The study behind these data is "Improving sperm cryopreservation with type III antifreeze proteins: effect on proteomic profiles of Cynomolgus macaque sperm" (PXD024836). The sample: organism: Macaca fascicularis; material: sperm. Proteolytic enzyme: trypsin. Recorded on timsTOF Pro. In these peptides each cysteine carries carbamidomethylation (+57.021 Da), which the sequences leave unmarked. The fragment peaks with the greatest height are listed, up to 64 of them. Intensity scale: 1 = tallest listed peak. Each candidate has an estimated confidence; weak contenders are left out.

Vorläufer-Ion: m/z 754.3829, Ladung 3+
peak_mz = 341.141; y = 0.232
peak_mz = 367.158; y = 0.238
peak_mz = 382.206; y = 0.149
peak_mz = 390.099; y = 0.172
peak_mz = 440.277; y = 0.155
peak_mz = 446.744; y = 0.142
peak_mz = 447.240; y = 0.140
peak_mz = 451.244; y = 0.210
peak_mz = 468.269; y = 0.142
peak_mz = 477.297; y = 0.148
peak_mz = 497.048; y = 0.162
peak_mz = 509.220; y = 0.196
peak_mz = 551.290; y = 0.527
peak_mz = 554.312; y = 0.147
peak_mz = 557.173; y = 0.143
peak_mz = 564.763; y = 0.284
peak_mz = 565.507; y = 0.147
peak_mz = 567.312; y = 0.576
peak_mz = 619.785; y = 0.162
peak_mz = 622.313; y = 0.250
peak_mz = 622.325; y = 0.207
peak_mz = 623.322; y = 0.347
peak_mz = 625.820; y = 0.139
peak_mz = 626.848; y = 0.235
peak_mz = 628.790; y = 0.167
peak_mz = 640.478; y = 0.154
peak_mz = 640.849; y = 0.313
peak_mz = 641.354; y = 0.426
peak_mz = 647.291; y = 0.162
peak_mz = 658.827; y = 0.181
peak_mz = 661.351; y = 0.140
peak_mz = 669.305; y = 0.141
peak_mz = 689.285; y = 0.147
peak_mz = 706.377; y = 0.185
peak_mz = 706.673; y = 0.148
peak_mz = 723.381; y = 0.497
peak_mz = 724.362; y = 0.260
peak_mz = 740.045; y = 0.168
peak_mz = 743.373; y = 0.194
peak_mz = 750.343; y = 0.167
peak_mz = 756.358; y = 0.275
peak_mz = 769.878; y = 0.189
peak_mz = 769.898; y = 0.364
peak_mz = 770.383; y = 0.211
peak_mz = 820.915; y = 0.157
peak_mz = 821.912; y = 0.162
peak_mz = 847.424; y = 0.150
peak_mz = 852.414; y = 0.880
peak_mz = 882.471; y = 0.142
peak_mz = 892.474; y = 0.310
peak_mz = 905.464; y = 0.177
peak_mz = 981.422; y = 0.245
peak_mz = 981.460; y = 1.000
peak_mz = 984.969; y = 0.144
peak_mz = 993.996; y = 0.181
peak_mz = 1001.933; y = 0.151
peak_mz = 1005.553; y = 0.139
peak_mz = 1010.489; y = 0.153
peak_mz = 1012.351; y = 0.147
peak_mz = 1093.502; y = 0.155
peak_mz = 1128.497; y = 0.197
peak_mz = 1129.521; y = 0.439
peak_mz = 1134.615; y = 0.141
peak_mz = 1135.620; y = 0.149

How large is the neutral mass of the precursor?
Taking the proton mass 1.00728 off the m/z and then multiplying by 3 gives 2260.127 Da.

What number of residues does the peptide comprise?
19 residues.

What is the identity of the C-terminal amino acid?
Arginine (R)

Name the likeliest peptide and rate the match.
IKEEHLAALQFEETATQFR
Estimated confidence: very strong

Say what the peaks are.
446.744 b8++, 551.290 y4, 564.763 y9++, 567.312 b10++, 619.785 y10-H2O++, 622.325 y5, 628.790 y10++, 640.849 b11++, 641.354 b11++ isotope, 723.381 y6, 756.358 y13++, 769.898 b13++, 847.424 b15-NH3++, 852.414 y7, 892.474 b8, 981.460 y8, 1005.553 b9, 1010.489 y17++

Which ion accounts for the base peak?
m/z 981.460 is due to y8, that is, the last 8 residues (EETATQFR), charge 1+.

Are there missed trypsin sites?
1; cleavage was missed after K2.

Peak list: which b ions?
b8, b9, b10, b11 and b13.

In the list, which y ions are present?
y4, y5, y6, y7, y8, y9, y10, y13 and y17.